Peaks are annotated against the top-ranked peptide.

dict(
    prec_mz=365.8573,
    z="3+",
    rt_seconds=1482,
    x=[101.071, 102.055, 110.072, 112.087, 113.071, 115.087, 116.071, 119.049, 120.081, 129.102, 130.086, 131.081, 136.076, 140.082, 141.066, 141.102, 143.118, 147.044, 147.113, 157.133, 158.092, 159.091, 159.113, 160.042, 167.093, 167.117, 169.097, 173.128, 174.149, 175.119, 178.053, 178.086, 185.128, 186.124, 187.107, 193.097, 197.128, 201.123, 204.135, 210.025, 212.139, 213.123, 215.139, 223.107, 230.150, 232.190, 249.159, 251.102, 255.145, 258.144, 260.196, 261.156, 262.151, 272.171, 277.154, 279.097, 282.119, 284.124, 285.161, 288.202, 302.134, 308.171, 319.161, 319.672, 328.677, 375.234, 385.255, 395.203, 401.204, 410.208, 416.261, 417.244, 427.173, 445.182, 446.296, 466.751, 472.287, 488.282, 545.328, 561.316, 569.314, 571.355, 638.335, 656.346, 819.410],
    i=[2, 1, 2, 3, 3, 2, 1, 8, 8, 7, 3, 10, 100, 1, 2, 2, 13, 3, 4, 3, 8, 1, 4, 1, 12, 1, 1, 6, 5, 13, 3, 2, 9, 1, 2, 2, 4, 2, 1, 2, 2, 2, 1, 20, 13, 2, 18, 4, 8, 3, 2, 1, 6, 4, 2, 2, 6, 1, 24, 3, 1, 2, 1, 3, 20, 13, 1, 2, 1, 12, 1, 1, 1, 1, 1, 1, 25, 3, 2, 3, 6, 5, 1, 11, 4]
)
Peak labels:
y1 175.119
y2 262.151
y3 375.234
y4 569.314
y4^2 285.161
y5 656.346
y5^2 328.677
y6 819.410
y6^2 410.208
y7^2 466.751
b2 277.154
y1-NH3 158.092
y5-H2O 638.335
y5-H2O^2 319.672
y6-H2O^2 401.204
a2 249.159
int(LS-CO) 173.128
int(LS) 201.123
int(YS-CO) 223.107
int(YS) 251.102
int(SH[Carbamidomethyl]) 282.119
int(H[Carbamidomethyl]L) 308.171
int(SH[Carbamidomethyl]L) 395.203
int(YSH[Carbamidomethyl]-H2O) 427.173
int(YSH[Carbamidomethyl]) 445.182
immonium H 110.072
immonium R-NH3 112.087
immonium Y 136.076
Peptide call: YIYSH[Carbamidomethyl]LSR (good)
Mods: carbamidomethylation on H5
Molecular formula: C50H74N14O14
Monoisotopic mass: 1094.5509 Da
Share of listed intensity explained: 58%
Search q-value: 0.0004
Neutral mass: 1094.550 Da
Order not fixed by the main ion series: none

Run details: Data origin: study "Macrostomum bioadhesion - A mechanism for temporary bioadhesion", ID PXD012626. Source organism: Macrostomum lignano. Proteins were subjected to digestion with trypsin. Spectra were recorded on Q Exactive using HCD fragmentation.